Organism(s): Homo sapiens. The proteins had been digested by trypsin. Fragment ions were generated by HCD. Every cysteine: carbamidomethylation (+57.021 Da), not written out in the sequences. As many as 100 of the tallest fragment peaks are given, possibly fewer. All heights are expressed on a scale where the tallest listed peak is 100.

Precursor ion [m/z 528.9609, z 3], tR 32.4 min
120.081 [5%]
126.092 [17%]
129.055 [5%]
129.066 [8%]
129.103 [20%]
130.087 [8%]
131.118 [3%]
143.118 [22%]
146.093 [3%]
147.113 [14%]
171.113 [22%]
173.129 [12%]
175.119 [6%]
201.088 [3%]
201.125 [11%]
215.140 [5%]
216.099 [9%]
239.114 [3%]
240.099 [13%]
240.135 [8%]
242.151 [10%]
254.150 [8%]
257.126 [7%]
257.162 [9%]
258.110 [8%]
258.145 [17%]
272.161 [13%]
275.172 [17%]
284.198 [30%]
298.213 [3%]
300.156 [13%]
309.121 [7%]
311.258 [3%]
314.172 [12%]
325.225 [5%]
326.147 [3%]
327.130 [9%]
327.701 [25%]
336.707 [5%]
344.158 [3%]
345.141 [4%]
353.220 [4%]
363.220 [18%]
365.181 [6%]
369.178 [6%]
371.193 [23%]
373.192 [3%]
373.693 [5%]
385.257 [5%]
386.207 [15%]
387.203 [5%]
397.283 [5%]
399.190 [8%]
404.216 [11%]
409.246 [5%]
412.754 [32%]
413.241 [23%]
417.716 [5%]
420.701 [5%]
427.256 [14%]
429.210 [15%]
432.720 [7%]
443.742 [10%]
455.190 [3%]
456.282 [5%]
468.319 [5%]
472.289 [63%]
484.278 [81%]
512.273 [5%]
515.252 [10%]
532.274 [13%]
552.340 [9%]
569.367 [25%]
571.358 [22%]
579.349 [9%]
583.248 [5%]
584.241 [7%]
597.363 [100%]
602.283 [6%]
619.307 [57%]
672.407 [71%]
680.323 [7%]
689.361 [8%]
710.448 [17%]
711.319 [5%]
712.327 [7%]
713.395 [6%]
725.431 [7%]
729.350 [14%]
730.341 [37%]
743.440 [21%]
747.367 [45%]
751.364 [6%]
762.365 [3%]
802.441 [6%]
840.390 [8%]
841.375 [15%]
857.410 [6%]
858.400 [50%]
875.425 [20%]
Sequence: (ac)-IKEALIQQSQEQK [0.99]
Modified residues: acetylation on the N-terminus
Theoretical neutral mass: 1583.8519 Da
Source protein: Coiled-coil domain-containing protein 91 (CCDC91, Q7Z6B0)
Observed mass: 1583.861 Da
Order taken from the database: I1-K2
Marked peaks:
m/z 129.10: y1-18
m/z 130.09: y1-17
m/z 147.11: y1
m/z 201.09: int. EA
m/z 216.10: int. QS
m/z 240.10: int. QE-18
m/z 242.15: int. IQ
m/z 257.13: int. QQ
m/z 257.16: y2-18
m/z 258.11: int. QE
m/z 258.15: y2-17
m/z 275.17: y2
m/z 284.20: b2
m/z 298.21: int. ALI
m/z 314.17: int. EAL
m/z 326.15: int. QQS-18
m/z 327.13: int. SQE-18
m/z 344.16: int. QQS
m/z 345.14: int. SQE
m/z 365.18: y6-18^2
m/z 386.21: y3-18
m/z 404.22: y3
m/z 413.24: b3
m/z 427.26: int. EALI
m/z 429.21: y7-18^2
m/z 456.28: a4
m/z 484.28: b4
m/z 515.25: y4-17
m/z 532.27: y4
m/z 569.37: a5
m/z 579.35: b5-18
m/z 597.36: b5
m/z 602.28: y5-17
m/z 619.31: y5
m/z 710.45: b6
m/z 729.35: y6-18
m/z 730.34: y6-17
m/z 747.37: y6
m/z 857.41: y7-18
m/z 858.40: y7-17
m/z 875.43: y7